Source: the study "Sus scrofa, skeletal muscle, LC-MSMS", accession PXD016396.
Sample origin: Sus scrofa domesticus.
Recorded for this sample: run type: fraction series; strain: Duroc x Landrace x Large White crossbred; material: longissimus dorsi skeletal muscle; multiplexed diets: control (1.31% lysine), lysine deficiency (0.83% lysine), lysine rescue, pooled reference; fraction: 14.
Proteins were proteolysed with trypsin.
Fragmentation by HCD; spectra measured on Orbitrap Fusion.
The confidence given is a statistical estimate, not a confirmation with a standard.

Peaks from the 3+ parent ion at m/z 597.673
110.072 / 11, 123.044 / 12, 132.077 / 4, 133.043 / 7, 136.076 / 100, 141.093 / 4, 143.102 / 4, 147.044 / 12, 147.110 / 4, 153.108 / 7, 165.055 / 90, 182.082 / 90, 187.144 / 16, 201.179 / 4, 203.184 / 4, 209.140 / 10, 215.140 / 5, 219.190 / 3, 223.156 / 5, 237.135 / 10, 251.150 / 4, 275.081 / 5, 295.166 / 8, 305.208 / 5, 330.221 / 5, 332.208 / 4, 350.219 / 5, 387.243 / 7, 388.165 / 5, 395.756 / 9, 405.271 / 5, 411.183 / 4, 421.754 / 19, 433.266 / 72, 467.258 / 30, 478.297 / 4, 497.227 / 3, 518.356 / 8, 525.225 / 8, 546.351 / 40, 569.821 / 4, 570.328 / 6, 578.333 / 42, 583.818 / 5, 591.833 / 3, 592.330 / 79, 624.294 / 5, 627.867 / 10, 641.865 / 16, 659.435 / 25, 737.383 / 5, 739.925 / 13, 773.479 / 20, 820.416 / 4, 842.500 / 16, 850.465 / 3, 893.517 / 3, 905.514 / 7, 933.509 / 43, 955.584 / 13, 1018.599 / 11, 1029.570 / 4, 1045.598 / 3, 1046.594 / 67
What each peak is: [(110.072, "immonium H"), (133.043, "immonium C(cam)"), (136.076, "immonium Y"), (182.082, "y1"), (187.144, "IT-CO internal"), (209.140, "HV-CO internal"), (215.140, "IT internal"), (223.156, "LH-CO internal"), (237.135, "HV internal"), (251.150, "LH internal"), (275.081, "NC[Carbamidomethyl] internal"), (295.166, "y2"), (350.219, "LHV internal"), (388.165, "LNC[Carbamidomethyl] internal"), (405.271, "a1"), (411.183, "C[Carbamidomethyl]LH internal"), (433.266, "b1"), (518.356, "a2"), (525.225, "NC[Carbamidomethyl]LH internal"), (546.351, "b2"), (583.818, "b7-NH3++"), (592.330, "b7++"), (641.865, "b8++"), (659.435, "b3"), (739.925, "b10-H2O++"), (773.479, "b4"), (905.514, "a5"), (933.509, "b5"), (1018.599, "a6"), (1029.570, "b6-NH3"), (1046.594, "b6")]
First choice: [iTRAQ8plex]-QLLNC[Carbamidomethyl]LHVITLY
Conf.: 0.99
Mods: an iTRAQ 8-plex tag on the N-terminus and carbamidomethylation on C5
Elemental formula: C75[13C]7H135N20[15N]O21S
Bond coverage: 10 of 11
Specificity: one end was not made by the enzyme